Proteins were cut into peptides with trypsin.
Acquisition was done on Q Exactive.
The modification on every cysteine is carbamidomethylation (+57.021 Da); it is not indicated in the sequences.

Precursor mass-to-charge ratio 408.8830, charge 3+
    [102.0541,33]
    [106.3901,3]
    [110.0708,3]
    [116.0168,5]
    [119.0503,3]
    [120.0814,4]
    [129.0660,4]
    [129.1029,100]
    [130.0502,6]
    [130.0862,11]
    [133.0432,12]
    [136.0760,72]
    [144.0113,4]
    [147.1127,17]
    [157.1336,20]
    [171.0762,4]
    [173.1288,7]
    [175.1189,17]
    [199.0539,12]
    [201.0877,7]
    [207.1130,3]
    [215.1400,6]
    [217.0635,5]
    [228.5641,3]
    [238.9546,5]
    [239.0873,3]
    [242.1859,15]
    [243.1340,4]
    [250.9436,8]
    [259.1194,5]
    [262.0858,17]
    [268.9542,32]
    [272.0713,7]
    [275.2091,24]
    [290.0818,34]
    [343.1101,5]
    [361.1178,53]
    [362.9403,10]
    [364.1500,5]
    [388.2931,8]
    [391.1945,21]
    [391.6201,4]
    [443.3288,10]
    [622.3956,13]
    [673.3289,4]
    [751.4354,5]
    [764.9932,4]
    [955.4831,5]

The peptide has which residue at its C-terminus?
It is lysine (K).

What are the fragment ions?
102.05 Imm-E, 129.10 y1-H2O+, 130.09 y1-NH3+, 133.04 a1+, 136.08 Imm-Y, 147.11 y1+, 201.09 internal EA, 215.14 internal LE-CO, 242.19 internal LK, 243.13 internal LE, 262.09 a2+, 272.07 b2-H2O+, 275.21 y2+, 290.08 b2+, 343.11 b3-H2O+, 361.12 b3+, 364.15 internal EAY, 388.29 y3+, 622.40 y5+, 751.44 y6+

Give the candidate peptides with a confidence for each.
CEALEAYLKK (high)

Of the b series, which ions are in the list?
b2 and b3.